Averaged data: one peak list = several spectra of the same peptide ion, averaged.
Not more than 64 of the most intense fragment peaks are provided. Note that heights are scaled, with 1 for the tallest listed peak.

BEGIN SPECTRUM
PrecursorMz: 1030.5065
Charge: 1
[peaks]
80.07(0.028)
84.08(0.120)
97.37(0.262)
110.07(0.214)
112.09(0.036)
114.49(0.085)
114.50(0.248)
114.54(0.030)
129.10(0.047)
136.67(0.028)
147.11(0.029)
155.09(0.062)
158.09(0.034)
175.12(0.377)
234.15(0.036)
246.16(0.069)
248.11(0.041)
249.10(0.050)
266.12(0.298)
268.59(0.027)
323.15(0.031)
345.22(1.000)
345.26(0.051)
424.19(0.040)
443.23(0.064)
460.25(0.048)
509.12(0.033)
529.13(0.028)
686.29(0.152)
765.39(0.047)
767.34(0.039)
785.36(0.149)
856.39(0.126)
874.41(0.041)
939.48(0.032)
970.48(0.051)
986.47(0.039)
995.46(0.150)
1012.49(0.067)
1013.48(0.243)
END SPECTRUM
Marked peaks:
  175.12 y1 +R
  246.16 y2 +A
  345.22 y3 +V
  460.25 y4 +D
  765.39 y7 +GTF
  266.12 b2 +HQ
  323.15 b3 +G
  424.19 b4 +T
  686.29 b6 +FD
  785.36 b7 +V
  856.39 b8 +A
  443.23 y4-NH3
  1012.49 prec-H2O
  1013.48 prec-NH3
  110.07 imm H
  112.09 imm R-NH3
Assignment: HQGTFDVAR
Match probability: 0.99
Mods: none
Formula: C44H67N15O14
Calculated monoisotopic mass: 1029.4992 Da
Share of listed intensity explained: 65%
Bonds covered: 7 of 8
Source protein: Periplasmic oligopeptide-binding protein OppA (oppA, P23843)
Residues: 431-439
Taxon: Escherichia coli
Stretches of unproven order: H1-Q2

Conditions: The sample comes from Escherichia coli. MS2 fragmentation method: HCD.